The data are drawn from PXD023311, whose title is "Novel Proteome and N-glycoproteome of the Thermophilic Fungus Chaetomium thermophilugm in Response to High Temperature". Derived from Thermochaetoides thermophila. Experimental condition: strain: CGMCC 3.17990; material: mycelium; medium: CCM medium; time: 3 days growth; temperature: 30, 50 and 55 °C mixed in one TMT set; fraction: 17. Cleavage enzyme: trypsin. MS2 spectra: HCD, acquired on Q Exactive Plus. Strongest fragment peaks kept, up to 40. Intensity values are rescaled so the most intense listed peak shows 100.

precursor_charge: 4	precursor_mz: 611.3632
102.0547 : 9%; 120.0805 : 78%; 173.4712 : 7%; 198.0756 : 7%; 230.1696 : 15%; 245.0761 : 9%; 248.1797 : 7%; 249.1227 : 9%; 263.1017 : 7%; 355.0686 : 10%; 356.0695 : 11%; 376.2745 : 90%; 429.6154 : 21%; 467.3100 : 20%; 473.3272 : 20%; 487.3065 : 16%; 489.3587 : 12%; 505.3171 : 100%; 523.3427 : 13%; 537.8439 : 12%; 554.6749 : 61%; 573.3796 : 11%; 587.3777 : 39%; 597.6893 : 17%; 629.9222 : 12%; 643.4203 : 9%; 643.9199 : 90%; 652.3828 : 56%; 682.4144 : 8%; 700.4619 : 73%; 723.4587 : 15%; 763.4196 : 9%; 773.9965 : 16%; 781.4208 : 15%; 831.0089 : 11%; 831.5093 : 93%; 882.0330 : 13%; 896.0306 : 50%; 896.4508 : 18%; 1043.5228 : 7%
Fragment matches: 102.05 = immonium E | 120.08 = immonium F | 230.17 = whole tag | 245.08 = internal-DE | 263.10 = internal-FD | 376.27 = y1 | 429.62 = b7^3+ | 467.31 = b8^3+ | 487.31 = y2-H2O | 505.32 = y2 | 537.84 = b5^2+ | 554.67 = b10^3+ | 587.38 = b6^2+ | 597.69 = b11^3+ | 643.92 = b7^2+ | 652.38 = y3 | 700.46 = b8^2+ | 763.42 = y4-H2O | 774.00 = b9^2+ | 781.42 = y4 | 831.51 = b10^2+ | 896.03 = b11^2+ | 896.45 = y5 | 1043.52 = y6
Top hit: [TMT6plex]-RK[TMT6plex]PYAVLLFDEFEK[TMT6plex] - 0.99
Elemental formula: C108[13C]12H187N22[15N]3O28
Calculated monoisotopic mass: 2441.4291 Da
Explained intensity: 84%
Backbone bonds with an ion: 9 of 13
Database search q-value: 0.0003
Taxon: Chaetomium thermophilum